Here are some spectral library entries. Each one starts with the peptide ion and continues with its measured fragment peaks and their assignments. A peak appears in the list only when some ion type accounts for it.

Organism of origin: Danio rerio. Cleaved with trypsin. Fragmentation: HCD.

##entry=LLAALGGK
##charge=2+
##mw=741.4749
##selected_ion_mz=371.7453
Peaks
86.097:100 (imm. L/I)
516.315:41 (y6+)
199.181:36 (a2+)
261.156:23 (y3+)
374.241:14 (y4+)
629.400:13 (y7+)
445.278:11 (y5+)
227.176:9 (b2+)
204.135:8 (y2+)
129.103:6 (y1-H2O+)
147.113:5 (y1+)
256.166:4 (LAA internal)
185.129:2 (LA internal)
84.081:2 (imm. K-NH3)
157.134:2 (LA-CO internal)
298.213:2 (b3+)
130.087:2 (y1-NH3+)
115.087:1 (AA-CO internal)
186.125:1 (y2-H2O+)
313.188:1 (AALG internal)
143.082:1 (AA internal)
243.146:1 (y3-H2O+)
171.113:1 (LG internal)
$$$$
Match probability: 0.99